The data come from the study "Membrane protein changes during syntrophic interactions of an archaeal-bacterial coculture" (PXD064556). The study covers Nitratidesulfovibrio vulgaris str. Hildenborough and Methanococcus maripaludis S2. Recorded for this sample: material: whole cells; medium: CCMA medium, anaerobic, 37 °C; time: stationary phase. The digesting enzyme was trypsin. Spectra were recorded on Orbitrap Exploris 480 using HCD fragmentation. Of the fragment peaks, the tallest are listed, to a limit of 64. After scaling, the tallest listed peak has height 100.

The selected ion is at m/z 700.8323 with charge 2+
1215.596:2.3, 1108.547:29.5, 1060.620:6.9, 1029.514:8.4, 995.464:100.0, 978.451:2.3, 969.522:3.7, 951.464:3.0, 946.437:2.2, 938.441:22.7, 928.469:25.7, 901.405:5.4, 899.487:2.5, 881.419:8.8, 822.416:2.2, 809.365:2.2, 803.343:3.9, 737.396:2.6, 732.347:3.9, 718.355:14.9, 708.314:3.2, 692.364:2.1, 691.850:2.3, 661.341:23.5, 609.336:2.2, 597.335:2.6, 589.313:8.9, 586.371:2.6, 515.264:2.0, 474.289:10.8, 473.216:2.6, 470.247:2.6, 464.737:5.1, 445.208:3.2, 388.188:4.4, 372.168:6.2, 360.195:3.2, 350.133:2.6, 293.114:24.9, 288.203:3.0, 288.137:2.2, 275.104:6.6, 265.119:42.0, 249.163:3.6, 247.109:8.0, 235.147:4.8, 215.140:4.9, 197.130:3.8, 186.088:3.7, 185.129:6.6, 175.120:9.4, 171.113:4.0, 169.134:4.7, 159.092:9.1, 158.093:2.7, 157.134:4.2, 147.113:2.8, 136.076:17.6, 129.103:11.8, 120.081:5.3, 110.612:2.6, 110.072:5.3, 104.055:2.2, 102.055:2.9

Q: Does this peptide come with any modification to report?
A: No, nothing to report.

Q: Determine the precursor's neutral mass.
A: 1399.650 Da [(m/z − 1.00728) × 2].

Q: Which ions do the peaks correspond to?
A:
175.12 → y1 +R
288.20 → y2 +L
474.29 → y3 +W
589.31 → y4 +D
718.36 → y5 +E
881.42 → y6 +Y
938.44 → y7 +G
995.46 → y8 +G
1108.55 → y9 +I
293.11 → b2 +EY
158.09 → y1-NH3
275.10 → b2-H2O
388.19 → b3-H2O
445.21 → b4-H2O
102.06 → a1
265.12 → a2
171.11 → int. IG
136.08 → imm Y
159.09 → imm W

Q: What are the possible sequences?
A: EYIGGYEDWLR, 0.99

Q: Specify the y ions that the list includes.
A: y1, y2, y3, y4, y5, y6, y7, y8 and y9.